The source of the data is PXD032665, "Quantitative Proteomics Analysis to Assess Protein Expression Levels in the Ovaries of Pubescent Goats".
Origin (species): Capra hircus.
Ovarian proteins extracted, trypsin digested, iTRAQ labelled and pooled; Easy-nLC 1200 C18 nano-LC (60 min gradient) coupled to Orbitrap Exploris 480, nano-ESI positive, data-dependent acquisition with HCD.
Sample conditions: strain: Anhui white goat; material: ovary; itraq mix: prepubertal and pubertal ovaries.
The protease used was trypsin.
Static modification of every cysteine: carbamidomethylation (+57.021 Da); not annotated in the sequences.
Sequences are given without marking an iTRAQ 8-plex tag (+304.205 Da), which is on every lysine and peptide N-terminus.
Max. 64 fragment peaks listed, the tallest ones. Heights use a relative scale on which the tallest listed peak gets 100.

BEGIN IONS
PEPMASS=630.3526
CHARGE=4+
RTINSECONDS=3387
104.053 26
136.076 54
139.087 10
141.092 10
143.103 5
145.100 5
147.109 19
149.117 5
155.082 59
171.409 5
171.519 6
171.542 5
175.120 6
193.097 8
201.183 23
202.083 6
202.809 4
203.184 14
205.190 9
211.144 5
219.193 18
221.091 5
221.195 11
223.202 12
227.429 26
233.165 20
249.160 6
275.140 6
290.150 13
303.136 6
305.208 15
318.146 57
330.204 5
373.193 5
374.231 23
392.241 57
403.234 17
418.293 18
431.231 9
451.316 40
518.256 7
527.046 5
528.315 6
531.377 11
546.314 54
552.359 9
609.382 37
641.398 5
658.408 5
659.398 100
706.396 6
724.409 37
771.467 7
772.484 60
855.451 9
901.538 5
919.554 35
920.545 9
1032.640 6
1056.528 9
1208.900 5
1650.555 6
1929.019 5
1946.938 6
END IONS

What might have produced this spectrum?
SPGIIFIPGYISNMN(+0.98)GTK
Match confidence: 99%
Also possible: none

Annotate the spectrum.
imm(M): 104.053
imm(Y): 136.076
internal-PG: 155.082
internal-GY-CO: 193.097
internal-SN: 202.083
internal-IP: 211.144
internal-GY: 221.091
intact tag: 305.208
internal-PGY: 318.146
b1: 392.241
y1: 451.316
internal-PGYIS: 518.256
internal-PGIIF: 528.315
b3: 546.314
y2: 552.359
y3: 609.382
b4-H2O: 641.398
b4: 659.398
y4-H2O: 706.396
y4: 724.409
b5: 772.484
y5: 855.451
b6-H2O: 901.538
b6: 919.554
b7: 1032.640
y7: 1056.528

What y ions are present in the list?
y1, y2, y3, y4, y5 and y7.

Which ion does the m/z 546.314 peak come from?
m/z 546.314: b3, the first 3 residues (SPG), charge 1+.